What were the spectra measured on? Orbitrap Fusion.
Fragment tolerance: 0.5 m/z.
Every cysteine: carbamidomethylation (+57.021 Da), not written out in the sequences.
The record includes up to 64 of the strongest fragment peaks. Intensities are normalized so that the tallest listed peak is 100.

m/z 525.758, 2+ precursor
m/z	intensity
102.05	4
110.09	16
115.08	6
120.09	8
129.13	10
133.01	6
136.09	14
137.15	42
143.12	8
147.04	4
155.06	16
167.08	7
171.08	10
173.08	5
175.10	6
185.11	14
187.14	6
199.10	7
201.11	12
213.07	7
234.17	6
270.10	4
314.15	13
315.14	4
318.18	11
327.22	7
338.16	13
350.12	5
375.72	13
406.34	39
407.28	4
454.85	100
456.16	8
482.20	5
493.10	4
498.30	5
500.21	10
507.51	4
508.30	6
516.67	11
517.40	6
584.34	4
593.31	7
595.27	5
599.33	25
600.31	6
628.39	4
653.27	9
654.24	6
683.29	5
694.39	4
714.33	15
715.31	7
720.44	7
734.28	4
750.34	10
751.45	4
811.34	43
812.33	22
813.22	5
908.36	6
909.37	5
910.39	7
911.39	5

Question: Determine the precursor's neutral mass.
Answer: 1049.501 Da, calculated as (m/z − 1.00728) × 2.

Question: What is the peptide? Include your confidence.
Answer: AAPPDVGEER[Label:13C(6)15N(4)] (prob. 99%)

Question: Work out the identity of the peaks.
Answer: y1 = 185.11; y2 = 314.15; y4 = 500.21; y5 = 599.33; y6 = 714.33; y7 = 811.34; y7^2+ = 406.34; y8 = 908.36; y8^2+ = 454.85; b2 = 143.12; y1-18 = 167.08; y4-18 = 482.20; a2 = 115.08; precursor-18^2+ = 516.67; y5 M+1 = 600.31; y6 M+1 = 715.31; y7 M+1 = 812.33

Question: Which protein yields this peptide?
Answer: 7SK snRNA methylphosphate capping enzyme (MEPCE, Q7L2J0), residues 107 to 116.

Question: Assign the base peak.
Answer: m/z 454.85 represents y8^2+, namely the last 8 residues (PPDVGEER), charge 2+.

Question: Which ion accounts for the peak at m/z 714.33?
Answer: The peak at m/z 714.33 is y6: the last 6 residues (DVGEER), charge 1+.

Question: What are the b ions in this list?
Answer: b2.